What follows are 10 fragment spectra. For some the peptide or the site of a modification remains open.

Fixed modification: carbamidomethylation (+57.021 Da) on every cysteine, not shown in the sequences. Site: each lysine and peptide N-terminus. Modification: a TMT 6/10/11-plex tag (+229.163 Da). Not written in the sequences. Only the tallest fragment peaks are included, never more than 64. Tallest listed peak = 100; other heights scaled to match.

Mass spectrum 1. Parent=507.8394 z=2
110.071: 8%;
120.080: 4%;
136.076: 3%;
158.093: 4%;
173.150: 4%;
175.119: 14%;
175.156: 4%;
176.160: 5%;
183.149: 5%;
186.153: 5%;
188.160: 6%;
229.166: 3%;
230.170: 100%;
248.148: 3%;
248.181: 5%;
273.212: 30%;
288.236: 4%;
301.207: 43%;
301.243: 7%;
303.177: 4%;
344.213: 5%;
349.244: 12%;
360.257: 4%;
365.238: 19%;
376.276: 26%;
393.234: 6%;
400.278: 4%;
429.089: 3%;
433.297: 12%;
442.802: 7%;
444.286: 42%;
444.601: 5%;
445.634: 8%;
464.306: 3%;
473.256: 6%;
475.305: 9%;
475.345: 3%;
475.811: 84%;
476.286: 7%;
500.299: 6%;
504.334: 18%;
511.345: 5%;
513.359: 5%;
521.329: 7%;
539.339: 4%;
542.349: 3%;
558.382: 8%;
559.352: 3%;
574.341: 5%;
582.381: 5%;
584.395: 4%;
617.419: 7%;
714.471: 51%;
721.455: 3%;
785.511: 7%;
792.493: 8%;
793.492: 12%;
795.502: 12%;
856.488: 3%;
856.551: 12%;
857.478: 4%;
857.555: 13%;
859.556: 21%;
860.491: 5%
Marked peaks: none made
Candidate: unknown

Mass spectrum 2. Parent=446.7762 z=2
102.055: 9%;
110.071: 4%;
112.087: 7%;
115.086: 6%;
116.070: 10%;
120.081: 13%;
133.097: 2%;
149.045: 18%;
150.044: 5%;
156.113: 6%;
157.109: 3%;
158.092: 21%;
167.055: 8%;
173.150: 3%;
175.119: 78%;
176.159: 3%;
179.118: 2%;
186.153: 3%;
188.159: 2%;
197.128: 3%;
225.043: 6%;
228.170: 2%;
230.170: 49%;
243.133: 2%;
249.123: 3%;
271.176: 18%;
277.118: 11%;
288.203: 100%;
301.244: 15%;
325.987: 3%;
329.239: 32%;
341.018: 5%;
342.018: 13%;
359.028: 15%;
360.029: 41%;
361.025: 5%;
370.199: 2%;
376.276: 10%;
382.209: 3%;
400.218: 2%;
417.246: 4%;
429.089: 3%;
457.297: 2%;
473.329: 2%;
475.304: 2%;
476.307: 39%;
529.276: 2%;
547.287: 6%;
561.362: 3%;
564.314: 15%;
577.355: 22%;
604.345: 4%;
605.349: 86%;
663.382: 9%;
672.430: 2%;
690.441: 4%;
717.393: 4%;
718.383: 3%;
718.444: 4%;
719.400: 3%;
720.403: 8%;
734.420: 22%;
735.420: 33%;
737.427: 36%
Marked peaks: none made
Candidate: no confident match

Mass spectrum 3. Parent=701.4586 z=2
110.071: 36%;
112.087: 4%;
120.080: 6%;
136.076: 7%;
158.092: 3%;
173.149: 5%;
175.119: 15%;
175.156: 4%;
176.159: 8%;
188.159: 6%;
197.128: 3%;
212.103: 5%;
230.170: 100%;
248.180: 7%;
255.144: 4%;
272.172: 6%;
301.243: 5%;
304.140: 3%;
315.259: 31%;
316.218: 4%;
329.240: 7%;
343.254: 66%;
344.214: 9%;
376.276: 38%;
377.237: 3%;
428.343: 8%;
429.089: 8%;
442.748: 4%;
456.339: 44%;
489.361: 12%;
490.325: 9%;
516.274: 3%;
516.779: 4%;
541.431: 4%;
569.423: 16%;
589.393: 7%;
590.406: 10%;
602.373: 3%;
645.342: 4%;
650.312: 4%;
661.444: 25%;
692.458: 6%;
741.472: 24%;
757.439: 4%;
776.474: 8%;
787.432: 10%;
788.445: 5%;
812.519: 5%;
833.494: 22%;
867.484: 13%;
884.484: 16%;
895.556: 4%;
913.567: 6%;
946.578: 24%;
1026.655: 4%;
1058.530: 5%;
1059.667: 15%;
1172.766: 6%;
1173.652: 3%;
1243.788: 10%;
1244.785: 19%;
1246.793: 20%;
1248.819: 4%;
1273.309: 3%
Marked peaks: 376.276 is y1 +K, 489.361 is y2 +L, 833.494 is y5 +QSE, 946.578 is y6 +L, 1059.667 is y7 +L, 343.254 is b1 +I, 456.339 is b2 +L, 569.423 is b3 +L, 344.214 is y4-H2O 2+, 315.259 is a1, 428.343 is a2, 541.431 is a3, 692.458 is precursor-H2O 2+, 230.170 is cleaved tag
Candidate: ILLQSELK (confidence 65%)

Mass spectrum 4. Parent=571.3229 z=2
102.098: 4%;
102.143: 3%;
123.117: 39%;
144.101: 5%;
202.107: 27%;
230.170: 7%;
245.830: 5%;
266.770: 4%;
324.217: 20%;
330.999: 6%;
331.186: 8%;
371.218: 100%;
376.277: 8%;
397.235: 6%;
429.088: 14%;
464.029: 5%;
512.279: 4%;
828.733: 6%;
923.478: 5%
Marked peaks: none made
Candidate: no peptide assigned

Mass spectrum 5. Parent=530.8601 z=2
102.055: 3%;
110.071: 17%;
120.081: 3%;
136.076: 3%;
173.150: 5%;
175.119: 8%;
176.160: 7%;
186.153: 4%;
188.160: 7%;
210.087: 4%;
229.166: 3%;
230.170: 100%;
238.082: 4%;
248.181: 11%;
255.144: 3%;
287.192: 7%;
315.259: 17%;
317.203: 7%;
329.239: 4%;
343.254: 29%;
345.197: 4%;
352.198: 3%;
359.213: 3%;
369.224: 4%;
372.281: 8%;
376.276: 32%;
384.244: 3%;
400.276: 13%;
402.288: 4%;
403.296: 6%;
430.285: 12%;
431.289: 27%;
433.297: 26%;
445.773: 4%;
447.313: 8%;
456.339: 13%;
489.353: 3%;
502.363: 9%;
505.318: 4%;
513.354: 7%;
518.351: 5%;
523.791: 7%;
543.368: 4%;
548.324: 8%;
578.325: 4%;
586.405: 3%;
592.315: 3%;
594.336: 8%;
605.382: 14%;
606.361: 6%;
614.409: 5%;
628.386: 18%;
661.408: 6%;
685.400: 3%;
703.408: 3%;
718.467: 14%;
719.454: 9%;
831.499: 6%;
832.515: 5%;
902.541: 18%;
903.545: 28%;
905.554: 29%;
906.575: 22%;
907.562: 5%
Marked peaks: none made
Candidate: no reliable match

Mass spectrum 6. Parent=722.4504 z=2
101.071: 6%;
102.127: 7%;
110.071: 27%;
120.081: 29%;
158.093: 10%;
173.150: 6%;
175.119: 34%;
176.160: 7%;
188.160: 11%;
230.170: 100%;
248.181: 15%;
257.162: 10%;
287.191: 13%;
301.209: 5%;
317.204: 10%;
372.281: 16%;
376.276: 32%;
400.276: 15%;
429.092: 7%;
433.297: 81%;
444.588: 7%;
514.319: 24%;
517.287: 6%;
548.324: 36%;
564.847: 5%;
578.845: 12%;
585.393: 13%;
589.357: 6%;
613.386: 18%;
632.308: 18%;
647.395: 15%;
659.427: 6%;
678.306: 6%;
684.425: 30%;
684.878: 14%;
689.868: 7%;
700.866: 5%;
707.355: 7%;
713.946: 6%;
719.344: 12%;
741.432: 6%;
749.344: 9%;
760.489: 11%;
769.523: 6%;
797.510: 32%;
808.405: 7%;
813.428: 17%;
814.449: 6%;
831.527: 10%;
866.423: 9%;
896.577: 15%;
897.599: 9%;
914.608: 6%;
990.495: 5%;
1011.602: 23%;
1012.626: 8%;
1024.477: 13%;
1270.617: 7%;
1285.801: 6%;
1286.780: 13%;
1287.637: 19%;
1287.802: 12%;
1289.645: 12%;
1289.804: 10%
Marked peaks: none made
Candidate: none found

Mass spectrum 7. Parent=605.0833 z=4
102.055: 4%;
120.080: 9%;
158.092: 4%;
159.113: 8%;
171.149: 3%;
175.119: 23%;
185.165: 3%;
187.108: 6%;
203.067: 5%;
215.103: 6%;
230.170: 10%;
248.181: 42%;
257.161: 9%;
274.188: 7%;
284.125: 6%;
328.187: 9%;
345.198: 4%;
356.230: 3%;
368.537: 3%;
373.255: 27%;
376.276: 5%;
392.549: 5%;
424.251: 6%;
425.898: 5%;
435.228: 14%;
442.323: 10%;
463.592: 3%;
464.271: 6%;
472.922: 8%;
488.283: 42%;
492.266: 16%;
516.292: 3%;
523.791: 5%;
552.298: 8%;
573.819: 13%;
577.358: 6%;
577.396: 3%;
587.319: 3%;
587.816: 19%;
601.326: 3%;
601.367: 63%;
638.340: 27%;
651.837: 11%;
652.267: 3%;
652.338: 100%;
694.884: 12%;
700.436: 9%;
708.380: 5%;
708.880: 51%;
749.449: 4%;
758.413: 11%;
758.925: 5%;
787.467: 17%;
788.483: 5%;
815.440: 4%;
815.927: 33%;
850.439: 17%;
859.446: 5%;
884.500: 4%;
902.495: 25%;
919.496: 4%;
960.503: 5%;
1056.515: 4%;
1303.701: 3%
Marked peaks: none made
Candidate: no reliable match

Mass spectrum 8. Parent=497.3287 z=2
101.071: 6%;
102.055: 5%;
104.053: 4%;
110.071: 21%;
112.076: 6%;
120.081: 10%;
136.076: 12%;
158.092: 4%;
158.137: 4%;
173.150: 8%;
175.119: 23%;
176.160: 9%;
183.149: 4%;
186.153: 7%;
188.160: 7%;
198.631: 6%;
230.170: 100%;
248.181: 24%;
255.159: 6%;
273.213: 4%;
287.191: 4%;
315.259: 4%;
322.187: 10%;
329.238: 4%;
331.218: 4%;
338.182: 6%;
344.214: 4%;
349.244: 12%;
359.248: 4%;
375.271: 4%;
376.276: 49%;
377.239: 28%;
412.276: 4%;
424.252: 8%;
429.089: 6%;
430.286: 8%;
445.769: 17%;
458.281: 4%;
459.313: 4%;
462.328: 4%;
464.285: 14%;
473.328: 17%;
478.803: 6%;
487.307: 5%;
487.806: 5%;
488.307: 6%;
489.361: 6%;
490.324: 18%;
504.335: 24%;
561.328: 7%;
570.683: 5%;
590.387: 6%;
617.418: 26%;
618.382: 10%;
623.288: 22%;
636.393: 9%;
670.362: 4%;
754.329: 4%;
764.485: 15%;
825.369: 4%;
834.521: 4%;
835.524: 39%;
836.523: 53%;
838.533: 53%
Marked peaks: none made
Candidate: not identified

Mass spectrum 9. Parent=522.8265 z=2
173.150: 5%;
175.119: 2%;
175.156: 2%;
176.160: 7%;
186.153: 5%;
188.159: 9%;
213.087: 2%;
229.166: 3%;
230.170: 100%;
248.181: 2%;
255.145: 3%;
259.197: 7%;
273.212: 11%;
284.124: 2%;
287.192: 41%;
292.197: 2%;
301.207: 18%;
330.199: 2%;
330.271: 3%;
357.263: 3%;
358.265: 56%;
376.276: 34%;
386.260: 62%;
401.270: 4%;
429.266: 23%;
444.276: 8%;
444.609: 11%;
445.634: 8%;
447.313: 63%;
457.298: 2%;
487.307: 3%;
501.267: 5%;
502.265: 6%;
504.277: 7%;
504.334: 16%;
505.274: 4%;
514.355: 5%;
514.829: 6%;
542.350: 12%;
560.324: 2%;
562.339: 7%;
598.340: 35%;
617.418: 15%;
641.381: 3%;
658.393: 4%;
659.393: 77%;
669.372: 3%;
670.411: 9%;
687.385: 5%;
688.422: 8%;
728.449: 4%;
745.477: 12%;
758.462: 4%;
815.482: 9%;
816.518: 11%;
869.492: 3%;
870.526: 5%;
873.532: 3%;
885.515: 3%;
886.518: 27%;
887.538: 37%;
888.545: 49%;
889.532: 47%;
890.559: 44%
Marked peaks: none made
Candidate: not identified

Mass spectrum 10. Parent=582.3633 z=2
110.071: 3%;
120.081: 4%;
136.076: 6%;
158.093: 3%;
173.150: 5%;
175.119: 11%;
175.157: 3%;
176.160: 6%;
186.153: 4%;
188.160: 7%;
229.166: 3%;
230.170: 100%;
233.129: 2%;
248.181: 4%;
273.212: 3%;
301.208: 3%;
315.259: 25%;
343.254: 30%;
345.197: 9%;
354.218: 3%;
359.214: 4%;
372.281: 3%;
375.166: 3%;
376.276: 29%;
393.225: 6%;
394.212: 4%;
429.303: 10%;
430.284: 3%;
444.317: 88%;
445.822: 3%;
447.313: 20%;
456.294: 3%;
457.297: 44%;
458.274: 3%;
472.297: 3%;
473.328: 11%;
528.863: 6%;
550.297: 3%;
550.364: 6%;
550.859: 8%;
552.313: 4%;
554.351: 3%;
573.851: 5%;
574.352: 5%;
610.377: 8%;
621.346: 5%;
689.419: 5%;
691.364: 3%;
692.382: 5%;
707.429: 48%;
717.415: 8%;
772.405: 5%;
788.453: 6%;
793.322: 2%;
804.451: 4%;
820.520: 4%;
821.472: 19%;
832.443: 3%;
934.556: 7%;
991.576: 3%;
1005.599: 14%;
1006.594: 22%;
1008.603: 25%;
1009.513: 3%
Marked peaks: none made
Candidate: none found

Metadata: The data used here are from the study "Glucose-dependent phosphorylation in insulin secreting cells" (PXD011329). Sample from Rattus norvegicus. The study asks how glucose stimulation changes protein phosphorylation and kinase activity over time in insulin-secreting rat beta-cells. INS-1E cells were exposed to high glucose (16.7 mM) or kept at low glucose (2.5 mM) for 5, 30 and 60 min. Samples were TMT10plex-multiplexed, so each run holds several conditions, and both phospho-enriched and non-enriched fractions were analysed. The protease used was trypsin. Mass spectrometer: LTQ Orbitrap Elite.